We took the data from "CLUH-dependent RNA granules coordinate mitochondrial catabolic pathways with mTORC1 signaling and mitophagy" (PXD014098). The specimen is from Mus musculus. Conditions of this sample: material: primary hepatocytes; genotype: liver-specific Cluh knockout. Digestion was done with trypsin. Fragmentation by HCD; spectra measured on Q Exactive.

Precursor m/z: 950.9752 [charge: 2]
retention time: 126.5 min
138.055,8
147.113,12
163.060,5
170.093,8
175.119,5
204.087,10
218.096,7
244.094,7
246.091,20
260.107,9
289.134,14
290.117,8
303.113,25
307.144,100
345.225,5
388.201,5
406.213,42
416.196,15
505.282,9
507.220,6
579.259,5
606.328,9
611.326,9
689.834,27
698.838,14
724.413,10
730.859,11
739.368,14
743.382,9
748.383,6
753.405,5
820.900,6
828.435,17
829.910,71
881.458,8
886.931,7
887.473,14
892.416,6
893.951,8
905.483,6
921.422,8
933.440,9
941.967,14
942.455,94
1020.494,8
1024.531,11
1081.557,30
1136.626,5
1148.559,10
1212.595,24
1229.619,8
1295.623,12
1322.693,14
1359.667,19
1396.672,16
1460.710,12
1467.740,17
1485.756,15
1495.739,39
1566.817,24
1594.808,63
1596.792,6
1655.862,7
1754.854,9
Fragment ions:
ion	m/z
y1 +K	147.113
y2 +C[Carbamidomethyl]	307.144
y3 +V	406.213
y4 +V	505.282
y5 +T	606.328
y6 +F	753.405
y8 +GA	881.458
y10 +RV	1136.626
y12 +GE	1322.693
y13 +Y	1485.756
y13++	743.382
y15 +GL	1655.862
y15++	828.435
y16++ +M	893.951
b2 +NM	246.091
b3 +G	303.113
b4 +L	416.196
b5 +Y	579.259
b8 +GER	921.422
b9 +V	1020.494
b11 +GA	1148.559
b12 +F	1295.623
b13 +T	1396.672
b13++	698.838
b14 +V	1495.739
b15 +V	1594.808
b16 +C[Carbamidomethyl]	1754.854
y2-H2O	289.134
y2-NH3	290.117
y3-H2O	388.201
y13-H2O	1467.740
b13-H2O++	689.834
b14-H2O++	739.368
a2	218.096
a15	1566.817
precursor-H2O++	941.967
precursor-NH3++	942.455
int. VC[Carbamidomethyl]	260.107
Hits: {"NMGLYGERVGAFTVVC[Carbamidomethyl]K": "firm"}
Modifications: carbamidomethylation on C16
Formula: C83H133N23O24S2
Calculated monoisotopic mass: 1899.9335 Da
Matched intensity: 70%
Backbone bonds with an ion: 14 of 16
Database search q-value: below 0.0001
Measured neutral mass: 1899.936 Da
Order taken from the database: G6-E7, G10-A11
Probable co-eluting peptide: ENPTTFMGHYLHEVAR, 2+, precursor 951.45. Ions: y1 175.119, b2 244.094, y3 345.225, y5 611.326, y6 724.413, y7 887.473, y8 1024.531, y9 1081.557, y10 1212.595, y11 1359.667, y12 1460.710